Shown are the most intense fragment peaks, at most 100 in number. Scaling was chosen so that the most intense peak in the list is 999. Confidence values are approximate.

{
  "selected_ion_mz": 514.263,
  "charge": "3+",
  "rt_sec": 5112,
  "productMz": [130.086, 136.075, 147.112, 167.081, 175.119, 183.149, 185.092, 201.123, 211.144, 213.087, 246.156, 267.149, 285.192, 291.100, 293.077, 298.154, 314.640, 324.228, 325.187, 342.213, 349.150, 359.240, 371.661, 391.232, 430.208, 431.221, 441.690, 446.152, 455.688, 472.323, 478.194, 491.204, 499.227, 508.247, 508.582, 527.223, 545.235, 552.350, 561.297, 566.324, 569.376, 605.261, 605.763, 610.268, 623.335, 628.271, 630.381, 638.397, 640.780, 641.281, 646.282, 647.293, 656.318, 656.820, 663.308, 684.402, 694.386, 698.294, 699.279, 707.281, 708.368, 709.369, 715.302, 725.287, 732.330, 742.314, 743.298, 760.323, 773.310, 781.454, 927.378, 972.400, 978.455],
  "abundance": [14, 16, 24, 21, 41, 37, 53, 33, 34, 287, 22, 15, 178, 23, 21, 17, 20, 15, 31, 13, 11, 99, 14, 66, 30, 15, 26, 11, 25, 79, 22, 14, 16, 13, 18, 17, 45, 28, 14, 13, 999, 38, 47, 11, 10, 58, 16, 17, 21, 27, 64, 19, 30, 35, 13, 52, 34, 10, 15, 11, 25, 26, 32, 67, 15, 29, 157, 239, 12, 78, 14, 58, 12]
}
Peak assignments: y1 175.12 | int. PL-CO 183.15 | int. PD-CO 185.09 | int. PL 211.14 | int. PD 213.09 | y2 246.16 | y5++ 285.19 | b2-NH3 298.15 | b5-H2O++ 314.64 | int. PLL 324.23 | y3-NH3 342.21 | y3 359.24 | b6-H2O++ 371.66 | y7++ 391.23 | b3 430.21 | int. DDTN 446.15 | y4 472.32 | b8-NH3++ 478.19 | p-NH3+++ 508.58 | b4-H2O 527.22 | b4 545.24 | y5-NH3 552.35 | y5 569.38 | b5-H2O 628.27 | b5 646.28 | y6 684.40 | a6 732.33 | b6-H2O 742.31 | b6-NH3 743.30 | b6 760.32 | y7 781.45 | b8 972.40
Peptide: KWDDTNPDPLLAR
Est. probability: 99%
Other candidates: n/a
Elemental formula: C68H105N19O22
Explained intensity: 77%
Cleavages seen: 10 of 12

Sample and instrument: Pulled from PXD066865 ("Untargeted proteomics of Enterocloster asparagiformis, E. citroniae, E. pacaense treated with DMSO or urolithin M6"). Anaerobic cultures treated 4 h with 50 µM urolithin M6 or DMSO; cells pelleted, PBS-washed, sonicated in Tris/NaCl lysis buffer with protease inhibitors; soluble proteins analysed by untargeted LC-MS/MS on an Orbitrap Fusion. Sample details: material: cell lysate; treatment: vehicle (DMSO); time: 4 h. The peptides come from proteins digested with trypsin. Instrument = Orbitrap Fusion.